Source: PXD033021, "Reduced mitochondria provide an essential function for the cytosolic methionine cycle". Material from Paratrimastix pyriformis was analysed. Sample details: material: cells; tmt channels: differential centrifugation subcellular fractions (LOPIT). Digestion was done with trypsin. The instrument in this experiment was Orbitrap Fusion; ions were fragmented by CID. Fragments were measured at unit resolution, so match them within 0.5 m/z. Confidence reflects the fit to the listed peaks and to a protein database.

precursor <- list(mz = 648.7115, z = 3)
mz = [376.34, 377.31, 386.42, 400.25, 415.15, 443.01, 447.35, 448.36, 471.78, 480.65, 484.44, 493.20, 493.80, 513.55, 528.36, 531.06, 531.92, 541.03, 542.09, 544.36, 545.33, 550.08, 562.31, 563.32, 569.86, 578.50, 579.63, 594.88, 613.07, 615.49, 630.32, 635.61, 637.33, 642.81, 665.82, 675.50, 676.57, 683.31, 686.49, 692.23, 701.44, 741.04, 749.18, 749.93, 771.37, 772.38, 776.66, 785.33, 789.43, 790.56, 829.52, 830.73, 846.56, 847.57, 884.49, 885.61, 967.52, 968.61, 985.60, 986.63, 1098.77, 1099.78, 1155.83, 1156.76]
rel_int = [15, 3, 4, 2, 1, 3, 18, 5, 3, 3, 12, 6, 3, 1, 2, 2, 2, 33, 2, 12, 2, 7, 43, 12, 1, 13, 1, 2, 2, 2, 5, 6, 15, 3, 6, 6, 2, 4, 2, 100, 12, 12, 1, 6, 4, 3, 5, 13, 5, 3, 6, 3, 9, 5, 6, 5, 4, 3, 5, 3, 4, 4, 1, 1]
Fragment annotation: y1 = 376.34 | y1 isotope = 377.31 | b2 = 400.25 | y2 = 447.35 | y2 isotope = 448.36 | b7-H2O++ = 484.44 | b3 = 528.36 | b8-H2O++ = 541.03 | y3-H2O = 544.36 | y3 = 562.31 | y3 isotope = 563.32 | b9++ or y9-H2O++ = 578.50 | y4 = 675.50 | y4 isotope = 676.57 | b11++ = 692.23 | b5 = 771.37 | b13++ = 785.33 | y5 = 789.43 | y5 isotope = 790.56 | y6 = 846.56 | y6 isotope = 847.57 | b6 = 884.49 | b7 = 985.60 | b7 isotope = 986.63 | b8 = 1098.77
Best candidate: [TMT6plex]-GLQNELTLGNLDAK[TMT6plex]
Estimated confidence: high, 99%
Modifications: a TMT 6/10/11-plex tag on the N-terminus and a TMT 6/10/11-plex tag on K14
Precursor mass error: +1.7 ppm
Share of listed intensity explained: 68%
Backbone bonds with an ion: 11 of 13
Protein: GDP-mannose 4,6-dehydratase (PAPYR_3351, A0ABQ8US38)
Protein positions: 227-240
Measured neutral mass: 1943.113 Da